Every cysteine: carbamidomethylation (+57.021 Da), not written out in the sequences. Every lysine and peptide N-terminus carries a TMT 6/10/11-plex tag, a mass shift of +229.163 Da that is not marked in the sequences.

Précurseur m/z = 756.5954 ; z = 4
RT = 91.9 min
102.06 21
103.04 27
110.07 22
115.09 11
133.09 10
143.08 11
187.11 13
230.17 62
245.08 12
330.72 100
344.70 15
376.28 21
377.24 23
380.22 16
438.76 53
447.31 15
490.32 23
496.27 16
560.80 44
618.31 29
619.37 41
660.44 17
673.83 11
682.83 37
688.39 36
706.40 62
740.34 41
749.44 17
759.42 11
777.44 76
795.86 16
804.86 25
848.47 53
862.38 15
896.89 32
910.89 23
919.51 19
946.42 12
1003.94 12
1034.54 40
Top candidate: FLESAAADVS[+79.9663]DEDEDEDTDGRAK (high)
Theoretical neutral mass: 3022.3334 Da | Backbone bonds with an ion: 19 of 22 | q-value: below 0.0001 | Species: Mus musculus | Order not fixed by the main ion series: V9-S10, T18-D19, G20-R21
Annotation: {"y1": 376.28, "y2": 447.31, "y4": 660.44, "y4²⁺": 330.72, "y6²⁺": 438.76, "y7²⁺": 496.27, "y8²⁺": 560.80, "y9²⁺": 618.31, "y10²⁺": 682.83, "y11²⁺": 740.34, "y12²⁺": 804.86, "y13²⁺": 862.38, "b1": 377.24, "b2": 490.32, "b3": 619.37, "b4": 706.40, "b5": 777.44, "b6": 848.47, "b7": 919.51, "b8": 1034.54, "y10-H2O²⁺": 673.83, "y12-H2O²⁺": 795.86, "y14-H3PO4²⁺": 896.89, "y15-H3PO4²⁺": 946.42, "y16-H3PO4²⁺": 1003.94, "b4-H2O": 688.39, "b5-H2O": 759.42, "a5": 749.44, "internal-AA-CO": 115.09, "internal-AA": 143.08, "internal-DE": 245.08, "immonium E": 102.06, "cleaved tag": 230.17}

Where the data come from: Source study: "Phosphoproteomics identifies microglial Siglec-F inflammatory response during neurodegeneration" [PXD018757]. The sample material stems from Mus musculus. Experimental condition: method: TMT labelled, phosphopeptide enrichment, LC-MS/MS. The enzyme used for digestion was trypsin. The data were collected using HCD fragmentation.